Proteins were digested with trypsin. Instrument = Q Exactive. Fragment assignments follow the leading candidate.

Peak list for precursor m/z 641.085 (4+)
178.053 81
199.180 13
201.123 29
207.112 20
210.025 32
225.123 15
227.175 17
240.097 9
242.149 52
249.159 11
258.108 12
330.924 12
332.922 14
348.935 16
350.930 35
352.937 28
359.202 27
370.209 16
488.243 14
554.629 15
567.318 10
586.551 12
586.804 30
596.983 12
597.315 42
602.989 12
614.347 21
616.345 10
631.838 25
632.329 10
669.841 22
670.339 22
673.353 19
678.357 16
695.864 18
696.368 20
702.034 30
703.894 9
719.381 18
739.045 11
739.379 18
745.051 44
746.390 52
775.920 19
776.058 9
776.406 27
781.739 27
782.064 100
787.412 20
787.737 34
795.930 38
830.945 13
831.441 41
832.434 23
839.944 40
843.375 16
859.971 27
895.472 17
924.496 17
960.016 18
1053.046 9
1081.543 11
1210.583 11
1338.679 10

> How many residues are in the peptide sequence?
It has 23 residues.

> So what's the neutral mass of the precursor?
With 1.00728 as the proton mass, (m/z − 1.00728) × 4 = 2560.311 Da.

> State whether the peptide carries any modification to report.
None.

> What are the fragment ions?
[(746.39, "y13 2+"), (745.05, "y20 3+"), (795.93, "y14 2+"), (787.74, "y21 3+"), (702.03, "y19 3+"), (201.12, "b2"), (859.97, "y15 2+"), (631.84, "y11 2+"), (787.41, "y14-NH3 2+"), (696.37, "y12 2+ isotope"), (960.02, "y17 2+"), (695.86, "y12 2+"), (924.50, "y16 2+"), (843.38, "b8"), (678.36, "y18 3+"), (567.32, "y10 2+")]

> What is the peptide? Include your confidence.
{"SLQEANAEKVTQEIVTERSVSSR": 0.99}
Further peaks fit a co-eluting peptide: IQQLVKEFFNGKEPSR (3+, m/z 640.68): b2 242.15, y3 359.20, b3 370.21, y4 488.24, y5 616.35, y9 1081.54, y10 1210.58, y11 1338.68